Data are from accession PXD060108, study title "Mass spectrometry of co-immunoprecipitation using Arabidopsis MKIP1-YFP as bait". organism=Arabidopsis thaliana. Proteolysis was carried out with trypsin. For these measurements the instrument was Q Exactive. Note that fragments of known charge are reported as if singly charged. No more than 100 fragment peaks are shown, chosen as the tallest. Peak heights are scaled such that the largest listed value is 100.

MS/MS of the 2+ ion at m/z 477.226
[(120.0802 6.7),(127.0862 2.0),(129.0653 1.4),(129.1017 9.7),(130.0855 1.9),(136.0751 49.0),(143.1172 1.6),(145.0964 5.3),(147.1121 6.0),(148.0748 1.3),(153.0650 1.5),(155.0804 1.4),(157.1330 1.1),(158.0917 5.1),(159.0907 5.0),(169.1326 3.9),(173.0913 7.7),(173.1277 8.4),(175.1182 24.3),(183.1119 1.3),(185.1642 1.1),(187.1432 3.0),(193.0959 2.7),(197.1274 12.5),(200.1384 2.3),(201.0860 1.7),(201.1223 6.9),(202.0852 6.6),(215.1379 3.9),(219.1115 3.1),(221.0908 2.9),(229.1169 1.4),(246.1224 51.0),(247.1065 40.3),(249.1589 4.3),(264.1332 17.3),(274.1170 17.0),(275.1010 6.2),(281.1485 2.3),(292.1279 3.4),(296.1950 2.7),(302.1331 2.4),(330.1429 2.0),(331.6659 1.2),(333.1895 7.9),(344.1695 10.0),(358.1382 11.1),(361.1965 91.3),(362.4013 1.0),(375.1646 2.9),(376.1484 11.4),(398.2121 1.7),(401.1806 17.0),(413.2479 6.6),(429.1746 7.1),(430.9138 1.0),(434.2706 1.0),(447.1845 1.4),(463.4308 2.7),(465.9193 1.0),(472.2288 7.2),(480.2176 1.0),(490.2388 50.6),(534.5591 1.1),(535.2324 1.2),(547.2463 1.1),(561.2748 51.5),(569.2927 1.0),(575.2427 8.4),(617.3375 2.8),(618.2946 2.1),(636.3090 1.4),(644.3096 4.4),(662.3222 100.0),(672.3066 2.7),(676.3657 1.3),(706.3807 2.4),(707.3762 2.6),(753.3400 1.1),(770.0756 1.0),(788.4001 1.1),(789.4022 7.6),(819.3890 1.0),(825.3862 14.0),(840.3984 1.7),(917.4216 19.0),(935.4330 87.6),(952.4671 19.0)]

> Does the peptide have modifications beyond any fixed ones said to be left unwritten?
None.

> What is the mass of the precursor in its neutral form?
952.437 Da, found by subtracting 1.00728 from the m/z and multiplying the difference by 2.

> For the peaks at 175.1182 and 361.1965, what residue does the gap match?
The match is tryptophan (W): gap 186.0783, residue mass 186.0793.

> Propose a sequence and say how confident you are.
QYTAEWR (almost certain)

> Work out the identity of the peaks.
mz,ion
136.0751,imm. Y
145.0964,internal TA-CO
155.0804,internal TA-H2O
158.0917,y1-NH3
159.0907,imm. W
173.0913,internal TA
175.1182,y1
201.0860,internal AE
264.1332,a2
274.1170,b2-H2O
275.1010,b2-NH3
292.1279,b2
302.1331,internal TAE
331.6659,y5²⁺
344.1695,y2-NH3
361.1965,y2
375.1646,b3-H2O
376.1484,b3-NH3
447.1845,b4-NH3
472.2288,y3-H2O
490.2388,y3
561.2748,y4
575.2427,b5-H2O
644.3096,y5-H2O
662.3222,y5
825.3862,y6

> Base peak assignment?
m/z 662.3222 is labelled y5, which refers to the last 5 residues (TAEWR), charge 1+.

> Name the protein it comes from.
Valine--tRNA ligase, mitochondrial 1 (TWN2, P93736), residues 540 to 546; the same sequence is also encoded elsewhere (other genes: 4).

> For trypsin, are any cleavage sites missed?
No missed sites.

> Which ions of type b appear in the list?
b2.